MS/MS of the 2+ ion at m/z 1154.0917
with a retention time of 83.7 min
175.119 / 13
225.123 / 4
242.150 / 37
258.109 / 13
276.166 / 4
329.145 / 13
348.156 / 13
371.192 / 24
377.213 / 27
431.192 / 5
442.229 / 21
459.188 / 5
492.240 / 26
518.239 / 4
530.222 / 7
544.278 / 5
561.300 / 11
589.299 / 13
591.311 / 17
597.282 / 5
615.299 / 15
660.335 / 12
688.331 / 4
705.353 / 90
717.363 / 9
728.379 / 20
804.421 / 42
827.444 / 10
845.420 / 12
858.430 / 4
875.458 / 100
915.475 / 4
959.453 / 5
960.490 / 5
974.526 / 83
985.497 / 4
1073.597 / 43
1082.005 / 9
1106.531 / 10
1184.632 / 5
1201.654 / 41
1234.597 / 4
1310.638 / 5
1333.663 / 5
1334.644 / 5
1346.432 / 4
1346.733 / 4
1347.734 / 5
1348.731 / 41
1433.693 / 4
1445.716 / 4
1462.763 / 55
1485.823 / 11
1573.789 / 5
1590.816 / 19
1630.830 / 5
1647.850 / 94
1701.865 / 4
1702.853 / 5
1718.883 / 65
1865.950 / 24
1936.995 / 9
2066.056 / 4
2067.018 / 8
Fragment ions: 175.119 -> y1, 225.123 -> b2-NH3, 242.150 -> b2, 258.109 -> int(QE), 276.166 -> y2, 329.145 -> int(QEA), 348.156 -> int(EAF), 371.192 -> b3, 377.213 -> y3, 442.229 -> b4, 492.240 -> y4, 518.239 -> int(QNFQ), 561.300 -> a5, 589.299 -> b5, 591.311 -> y5, 660.335 -> b6, 688.331 -> y6-NH3, 705.353 -> y6, 717.363 -> b7, 804.421 -> y7, 845.420 -> b8, 858.430 -> y8-NH3, 875.458 -> y8, 959.453 -> b9, 960.490 -> y18-NH3++, 974.526 -> y9, 1073.597 -> y10, 1106.531 -> b10, 1184.632 -> y11-NH3, 1201.654 -> y11, 1234.597 -> b11, 1333.663 -> b12, 1348.731 -> y12, 1462.763 -> y13, 1573.789 -> y14-NH3, 1590.816 -> y14, 1630.830 -> y15-NH3, 1647.850 -> y15, 1701.865 -> y16-NH3, 1718.883 -> y16, 1865.950 -> y17, 1936.995 -> y18, 2066.056 -> y19
Putative IDs:
1. LQEAFAGQNFQVVAVNVDTTR (very strong)
Molecular formula: C101H159N29O33 | Error: +1.4 ppm | Matched intensity: 88% | Protein: TlpA family protein disulfide reductase (F7D13_09945, A0ABX6EID8) | Location: 143-163 | Precursor neutral mass: 2306.169 Da | Stretches of unproven order: L1-Q2

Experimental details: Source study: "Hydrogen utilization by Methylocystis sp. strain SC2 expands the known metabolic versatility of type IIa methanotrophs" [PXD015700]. Organism of origin: Methylocystis hydrogenophila. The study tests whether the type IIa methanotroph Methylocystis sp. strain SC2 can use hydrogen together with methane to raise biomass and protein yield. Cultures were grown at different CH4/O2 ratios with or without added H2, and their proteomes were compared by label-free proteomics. Recorded for this sample: strain: SC2; material: cells. Enzymatic digestion was performed using trypsin. Data were collected on Q Exactive.